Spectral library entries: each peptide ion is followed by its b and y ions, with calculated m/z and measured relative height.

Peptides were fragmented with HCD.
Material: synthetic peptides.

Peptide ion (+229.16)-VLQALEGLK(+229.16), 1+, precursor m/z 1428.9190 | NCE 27
376.276	66	y1
489.360	19	y2
546.381	100	y3
641.418	27	b4
675.424	50	y4
754.502	53	b5
788.508	22	y5
859.545	19	y6
883.545	98	b6
940.567	22	b7
987.604	22	y7
1053.651	95	b8
1100.688	38	y8

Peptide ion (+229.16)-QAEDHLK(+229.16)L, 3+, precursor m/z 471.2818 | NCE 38
358.229	13	b1
370.255	8	y4²⁺
405.701	41	b5²⁺
427.768	3	y5²⁺
429.266	12	b2
462.243	4	b6²⁺
489.360	83	y2
527.808	2	y7²⁺
558.308	19	b3
602.444	36	y3
673.335	100	b4
739.503	3	y4
810.394	10	b5
854.530	1	y5
923.478	2	b6

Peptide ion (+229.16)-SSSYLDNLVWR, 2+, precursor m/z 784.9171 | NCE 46
175.119	100	y1
317.202	32	b1
361.198	28	y2
404.234	23	b2
460.267	11	y3
491.266	63	b3
573.351	7	y4
654.330	88	b4
687.394	56	y5
767.414	21	b5
802.421	6	y6
882.441	99	b6
915.505	2	y7
996.484	42	b7
1078.568	2	y8
1109.568	3	b8
1165.600	2	y9
1252.632	2	y10

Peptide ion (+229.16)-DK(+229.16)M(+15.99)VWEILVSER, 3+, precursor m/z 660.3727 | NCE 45
175.119	100	y1
304.162	9	y2
345.197	54	b1
351.731	36	b2²⁺
391.194	17	y3
425.249	8	b3²⁺
474.783	12	b4²⁺
490.262	17	y4
567.823	5	b5²⁺
603.346	24	y5
632.344	28	b6²⁺
688.886	9	b7²⁺
702.455	9	b2
716.430	33	y6
845.473	20	y7
1031.552	20	y8
1130.620	11	y9

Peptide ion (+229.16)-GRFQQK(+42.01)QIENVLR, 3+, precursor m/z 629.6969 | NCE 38
175.119	100	y1
222.150	10	b2²⁺
287.192	13	b1
288.203	12	y2
295.684	4	b3²⁺
359.714	4	b4²⁺
387.271	12	y3
423.743	6	b5²⁺
501.314	31	y4
508.796	22	b6²⁺
572.825	63	b7²⁺
590.361	11	b3
693.888	41	b9²⁺
718.420	4	b4
743.441	30	y6
750.910	77	b10²⁺
800.444	15	b11²⁺
800.950	11	y12²⁺
846.478	25	b5
871.500	23	y7
1041.605	10	y8
1144.642	2	b7
1169.664	4	y9
1297.722	2	y10
1444.791	3	y11

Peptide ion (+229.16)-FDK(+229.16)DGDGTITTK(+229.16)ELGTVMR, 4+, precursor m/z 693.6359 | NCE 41
175.119	100	y1
203.118	5	y3²⁺
306.159	11	y2
377.239	16	b1
405.228	7	y3
425.265	8	b3²⁺
482.779	60	b4²⁺
492.266	43	b2
506.276	4	y4
511.290	4	b5²⁺
563.297	18	y5
568.803	52	b6²⁺
581.844	3	y8²⁺
597.314	9	b7²⁺
632.368	6	y9²⁺
647.838	21	b8²⁺
656.373	3	b12³⁺
676.381	24	y6
682.892	12	y10²⁺
699.387	12	b13³⁺
704.380	7	b9²⁺
737.082	3	b14³⁺
739.434	3	y11²⁺
754.904	3	b10²⁺
756.089	8	b15³⁺
760.759	7	y17³⁺
789.772	5	b16³⁺
789.958	1	y12²⁺
799.102	2	y18³⁺
805.424	13	y7
818.469	20	y13²⁺
822.795	1	b17³⁺
866.475	8	b18³⁺
904.493	10	y15²⁺
962.006	3	y16²⁺
964.550	2	b4
1136.599	3	b6
1162.682	1	y8
1193.620	2	b7

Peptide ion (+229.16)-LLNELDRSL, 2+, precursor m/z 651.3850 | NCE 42
132.102	13	y1
219.134	20	y2
343.254	83	b1
375.235	100	y3
456.338	41	b2
490.262	15	y4
542.322	13	b7²⁺
570.381	47	b3
585.838	5	b8²⁺
603.346	21	y5
699.424	65	b4
732.389	5	y6
812.508	11	b5
846.432	20	y7
927.535	27	b6
959.516	23	y8

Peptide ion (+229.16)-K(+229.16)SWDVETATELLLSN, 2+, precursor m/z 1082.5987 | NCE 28
133.061	1	y1
220.093	3	y2
333.177	3	y3
446.261	2	y4
559.345	2	y5
587.428	2	b1
652.866	2	b7²⁺
688.388	3	y6
738.909	4	b9²⁺
789.435	5	y7
803.430	44	b10²⁺
859.972	93	b11²⁺
860.472	58	y8
916.514	100	b12²⁺
973.056	47	b13²⁺
975.566	5	b4
1016.572	23	b14²⁺
1203.677	2	b6
1304.725	1	b7
1375.762	2	b8